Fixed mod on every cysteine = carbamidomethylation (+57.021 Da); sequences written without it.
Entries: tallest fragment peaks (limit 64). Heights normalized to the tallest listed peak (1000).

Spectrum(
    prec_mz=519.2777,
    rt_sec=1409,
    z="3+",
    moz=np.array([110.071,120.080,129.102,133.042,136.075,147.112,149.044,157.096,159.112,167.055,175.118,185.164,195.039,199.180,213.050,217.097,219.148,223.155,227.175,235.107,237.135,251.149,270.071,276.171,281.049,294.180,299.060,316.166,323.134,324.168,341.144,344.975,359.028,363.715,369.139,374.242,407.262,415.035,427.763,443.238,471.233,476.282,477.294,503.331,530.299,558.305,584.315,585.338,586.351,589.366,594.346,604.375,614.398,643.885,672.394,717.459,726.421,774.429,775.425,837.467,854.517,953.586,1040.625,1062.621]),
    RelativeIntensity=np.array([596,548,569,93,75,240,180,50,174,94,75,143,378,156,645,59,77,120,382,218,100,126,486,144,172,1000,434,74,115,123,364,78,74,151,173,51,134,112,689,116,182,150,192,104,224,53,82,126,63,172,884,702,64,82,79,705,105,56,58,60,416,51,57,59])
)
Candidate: DN[-17.0265]GVFSVHITSLRK (75%)
Fragment assignments: 110.071 is immonium H, 120.080 is immonium F, 129.102 is y1-H2O, 147.112 is y1, 157.096 is int. GV, 195.039 is b2-H2O, 213.050 is b2, 217.097 is int. FS-H2O, 223.155 is int. HI-CO, 235.107 is int. FS, 237.135 is int. VH, 251.149 is int. HI, 270.071 is b3, 294.180 is y5-NH3²⁺, 324.168 is int. SVH, 341.144 is a4, 369.139 is b4, 427.763 is y7²⁺, 471.233 is int. FSVH, 477.294 is y8²⁺, 503.331 is y4, 585.338 is y10-H2O²⁺, 594.346 is y10²⁺, 604.375 is y5, 643.885 is y11²⁺, 672.394 is y12²⁺, 717.459 is y6, 854.517 is y7, 953.586 is y8, 1040.625 is y9

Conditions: Digestion enzyme: trypsin. Instrument for these spectra: Orbitrap Exploris 480.